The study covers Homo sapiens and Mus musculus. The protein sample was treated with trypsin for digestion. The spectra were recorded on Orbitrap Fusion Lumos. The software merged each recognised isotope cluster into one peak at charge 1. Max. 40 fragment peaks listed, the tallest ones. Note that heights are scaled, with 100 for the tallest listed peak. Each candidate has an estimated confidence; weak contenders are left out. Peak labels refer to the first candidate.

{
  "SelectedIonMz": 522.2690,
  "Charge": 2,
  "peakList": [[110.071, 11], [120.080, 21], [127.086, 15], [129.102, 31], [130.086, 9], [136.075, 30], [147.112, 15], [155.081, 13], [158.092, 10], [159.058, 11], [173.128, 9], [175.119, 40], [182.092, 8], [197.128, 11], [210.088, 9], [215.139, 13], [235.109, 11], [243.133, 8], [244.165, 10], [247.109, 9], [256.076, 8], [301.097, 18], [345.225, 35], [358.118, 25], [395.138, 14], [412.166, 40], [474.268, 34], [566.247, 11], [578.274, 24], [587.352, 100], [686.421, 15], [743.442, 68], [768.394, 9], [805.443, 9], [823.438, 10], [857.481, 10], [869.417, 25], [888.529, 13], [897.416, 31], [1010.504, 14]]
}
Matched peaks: {"175.119": "y1 +R", "345.225": "y3 +GI", "474.268": "y4 +E", "587.352": "y5 +L", "686.421": "y6 +V", "743.442": "y7 +G", "857.481": "y8 +N", "301.097": "b2 +(+26)-C(cam)N", "358.118": "b3 +G", "869.417": "b8", "158.092": "y1-NH3", "159.058": "a1", "215.139": "LE-CO internal", "243.133": "LE internal"}
Likeliest peptide: (+26)-C(cam)NGVLEGIR
Conf.: 0.90
Alternatives: nothing close
Bonds covered: 7 of 8
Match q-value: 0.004
Stretches of unproven order: G7-I8